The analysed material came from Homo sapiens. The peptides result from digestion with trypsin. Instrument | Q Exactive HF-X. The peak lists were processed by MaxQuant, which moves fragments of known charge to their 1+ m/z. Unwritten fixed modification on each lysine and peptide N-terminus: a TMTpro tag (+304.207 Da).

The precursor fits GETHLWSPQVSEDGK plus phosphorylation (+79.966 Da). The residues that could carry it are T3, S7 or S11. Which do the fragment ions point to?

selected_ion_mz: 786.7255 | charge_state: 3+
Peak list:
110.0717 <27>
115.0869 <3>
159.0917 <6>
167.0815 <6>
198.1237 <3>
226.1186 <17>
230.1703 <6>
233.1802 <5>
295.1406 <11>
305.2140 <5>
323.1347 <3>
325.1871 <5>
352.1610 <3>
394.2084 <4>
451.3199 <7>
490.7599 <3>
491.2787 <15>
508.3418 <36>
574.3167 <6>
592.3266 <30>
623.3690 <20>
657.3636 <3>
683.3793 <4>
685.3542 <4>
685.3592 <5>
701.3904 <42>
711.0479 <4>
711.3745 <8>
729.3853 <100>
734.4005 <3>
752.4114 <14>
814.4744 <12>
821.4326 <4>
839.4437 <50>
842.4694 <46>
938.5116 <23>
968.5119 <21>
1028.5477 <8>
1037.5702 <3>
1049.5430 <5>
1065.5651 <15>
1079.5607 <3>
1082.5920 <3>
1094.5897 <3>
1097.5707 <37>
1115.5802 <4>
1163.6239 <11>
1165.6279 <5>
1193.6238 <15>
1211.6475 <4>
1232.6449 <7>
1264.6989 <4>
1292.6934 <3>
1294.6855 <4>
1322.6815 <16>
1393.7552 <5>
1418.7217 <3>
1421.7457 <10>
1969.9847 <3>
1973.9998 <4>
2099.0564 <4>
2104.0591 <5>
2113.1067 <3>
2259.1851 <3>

Localized to S7: GETHLWS[Phospho]PQVSEDGK. The evidence from b3+ at 592.3266, b4+ at 729.3853 and b5+ at 842.4694 fits S7 and not T3. S7, not S11, is consistent with y5+ at 839.4437, y6+ at 938.5116 and y8+ at 1163.6239.

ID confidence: firm, 99%
Ions assigned: b4+ at 729.3853 | y5+ at 839.4437 | b5+ at 842.4694 | a4+ at 701.3904 | b7-H3PO4+ at 1097.5707 | y2+ at 508.3418 | b3+ at 592.3266 | imm H at 110.0717 | y6+ at 938.5116 | y3+ at 623.3690 | PQ internal at 226.1186 | b9-H3PO4+ at 1322.6815 | b2+ at 491.2787 | y4+ at 752.4114 | a5+ at 814.4744 | y8+ at 1163.6239 | b10-H3PO4+ at 1421.7457 | b4-H2O+ at 711.3745 | b6+ at 1028.5477 | y9-H3PO4+ at 1232.6449 | y1+ at 451.3199 | b3-H2O+ at 574.3167 | imm W at 159.0917 | y7-NH3+ at 1049.5430 | PQV internal at 325.1871 | tag ion at 305.2140 | y5-H2O+ at 821.4326 | y4-H2O+ at 734.4005 | PQ-CO internal at 198.1237 | y10-H3PO4+ at 1418.7217